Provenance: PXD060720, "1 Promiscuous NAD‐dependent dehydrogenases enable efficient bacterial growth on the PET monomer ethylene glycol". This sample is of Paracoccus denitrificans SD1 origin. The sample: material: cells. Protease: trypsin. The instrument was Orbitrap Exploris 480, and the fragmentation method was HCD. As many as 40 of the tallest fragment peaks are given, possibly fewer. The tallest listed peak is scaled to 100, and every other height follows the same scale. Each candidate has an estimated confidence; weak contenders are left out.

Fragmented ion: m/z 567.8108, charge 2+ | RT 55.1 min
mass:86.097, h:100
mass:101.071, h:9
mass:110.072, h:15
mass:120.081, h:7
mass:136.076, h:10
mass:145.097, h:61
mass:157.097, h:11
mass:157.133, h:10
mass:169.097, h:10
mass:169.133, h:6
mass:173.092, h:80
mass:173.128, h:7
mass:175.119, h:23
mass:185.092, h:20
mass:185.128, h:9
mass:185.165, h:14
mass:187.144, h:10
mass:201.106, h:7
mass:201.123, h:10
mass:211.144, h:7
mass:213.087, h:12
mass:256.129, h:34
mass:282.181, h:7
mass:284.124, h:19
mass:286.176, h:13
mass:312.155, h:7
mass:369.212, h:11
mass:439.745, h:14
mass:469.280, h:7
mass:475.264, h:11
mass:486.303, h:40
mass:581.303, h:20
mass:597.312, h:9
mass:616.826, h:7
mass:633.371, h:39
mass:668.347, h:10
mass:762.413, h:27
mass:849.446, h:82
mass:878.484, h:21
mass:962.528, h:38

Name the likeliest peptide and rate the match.
- TALSEFPITR: 0.99

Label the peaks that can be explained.
immonium L/I	86.097
immonium F	120.081
a2	145.097
int(AL-28)	157.133
b2	173.092
int(LS-28)	173.128
y1	175.119
int(AL)	185.128
int(LS)	201.123
int(PI)	211.144
b3	286.176
y4-17	469.280
y4	486.303
y5	633.371
y6	762.413
y7	849.446
y8	962.528

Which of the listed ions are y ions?
y1, y4, y5, y6, y7 and y8.

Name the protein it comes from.
Glutathione S-transferase, N-terminal domain (Pden_2264, A1B4B2), residues 7 to 16.

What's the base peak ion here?
The peak at m/z 86.097 is assigned to immonium L/I, which represents the immonium ion of leucine or isoleucine.